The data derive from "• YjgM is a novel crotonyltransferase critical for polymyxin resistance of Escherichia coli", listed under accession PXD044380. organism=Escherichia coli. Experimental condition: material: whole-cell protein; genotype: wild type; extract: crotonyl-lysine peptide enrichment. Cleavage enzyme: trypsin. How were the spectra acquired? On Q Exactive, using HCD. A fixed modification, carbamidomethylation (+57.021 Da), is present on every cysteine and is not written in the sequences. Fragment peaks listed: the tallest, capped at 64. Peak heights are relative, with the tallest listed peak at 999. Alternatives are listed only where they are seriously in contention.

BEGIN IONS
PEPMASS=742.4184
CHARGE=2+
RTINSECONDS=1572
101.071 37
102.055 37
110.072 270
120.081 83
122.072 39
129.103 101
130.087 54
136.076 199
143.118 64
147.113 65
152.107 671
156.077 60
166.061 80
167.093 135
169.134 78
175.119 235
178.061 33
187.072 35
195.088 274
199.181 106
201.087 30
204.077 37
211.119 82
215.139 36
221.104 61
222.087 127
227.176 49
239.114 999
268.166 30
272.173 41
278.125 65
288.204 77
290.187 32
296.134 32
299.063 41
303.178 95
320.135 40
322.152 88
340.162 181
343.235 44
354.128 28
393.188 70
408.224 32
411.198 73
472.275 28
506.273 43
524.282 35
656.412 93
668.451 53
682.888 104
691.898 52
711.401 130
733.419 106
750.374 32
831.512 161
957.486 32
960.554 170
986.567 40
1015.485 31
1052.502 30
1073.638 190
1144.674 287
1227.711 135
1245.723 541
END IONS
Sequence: THTALEYK(cr)AIIR
Probability correct: 0.99
PTMs: crotonylation on K8 | Molecular formula: C68H110N18O19 | Theoretical neutral mass: 1482.8195 Da | Mass error: +1.9 ppm | Bond coverage: 9 of 11 | Protein: tRNA-2-methylthio-N(6)-dimethylallyladenosine synthase (miaB, P0AEI3) | Precursor neutral mass: 1482.822 Da | Order taken from the database: K8-I10
Ion assignments:
239.114	b2+
1245.723	y10+
1144.674	y9+
110.072	immonium H
175.119	y1+
136.076	immonium Y
1073.638	y8+
340.162	b3+
960.554	y7+
831.512	y6+
1227.711	y10-H2O+
199.181	internal II-CO
733.419	p-H2O++
682.888	y11-H2O++
322.152	b3-H2O+
211.119	a2+
288.204	y2+
411.198	b4+
393.188	b4-H2O+
221.104	b2-H2O+
668.451	y5+
691.898	y11++
227.176	internal II
506.273	b5-H2O+
102.055	immonium E
524.282	b5+
268.166	internal K(cr)A